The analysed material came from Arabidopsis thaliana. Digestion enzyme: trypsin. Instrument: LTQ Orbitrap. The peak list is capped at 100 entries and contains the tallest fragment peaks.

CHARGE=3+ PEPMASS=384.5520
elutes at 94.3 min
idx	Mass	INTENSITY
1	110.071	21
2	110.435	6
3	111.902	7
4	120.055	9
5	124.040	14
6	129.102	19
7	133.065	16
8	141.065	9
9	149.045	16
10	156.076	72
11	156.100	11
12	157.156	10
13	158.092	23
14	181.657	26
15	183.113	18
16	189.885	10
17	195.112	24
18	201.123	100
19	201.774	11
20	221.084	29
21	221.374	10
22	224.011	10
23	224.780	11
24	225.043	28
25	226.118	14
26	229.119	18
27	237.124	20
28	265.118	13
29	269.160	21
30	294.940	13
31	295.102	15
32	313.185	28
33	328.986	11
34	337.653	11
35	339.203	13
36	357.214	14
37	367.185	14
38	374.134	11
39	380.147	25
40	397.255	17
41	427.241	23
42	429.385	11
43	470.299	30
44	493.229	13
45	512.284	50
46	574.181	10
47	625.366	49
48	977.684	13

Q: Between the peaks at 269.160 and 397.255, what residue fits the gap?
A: The residue mass of lysine (K) is 128.095, which matches the gap of 128.095.

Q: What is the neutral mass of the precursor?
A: Take the m/z, subtract 1.00728, multiply what remains by 3, and you get 1150.634 Da.

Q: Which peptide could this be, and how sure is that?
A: NALDILDKLH
Match confidence: 99%

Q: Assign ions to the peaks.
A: 110.071: immonium H, 156.076: y1, 158.092: a2, 269.160: y2, 313.185: y5++, 357.214: int. LDK, 397.255: y3, 427.241: y7++, 470.299: int. ILDK, 512.284: y4, 625.366: y5

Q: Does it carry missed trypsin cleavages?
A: 1, located after K8.

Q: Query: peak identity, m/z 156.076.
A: That's y1 at m/z 156.076, in other words the last residue (H), charge 1+.

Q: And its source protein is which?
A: SH3 domain-containing protein 1 (SH3P1, Q9C865), residues 242 to 251 (shared; other genes: 2).

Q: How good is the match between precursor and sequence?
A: Calc. m/z 384.5522, error -0.4 ppm.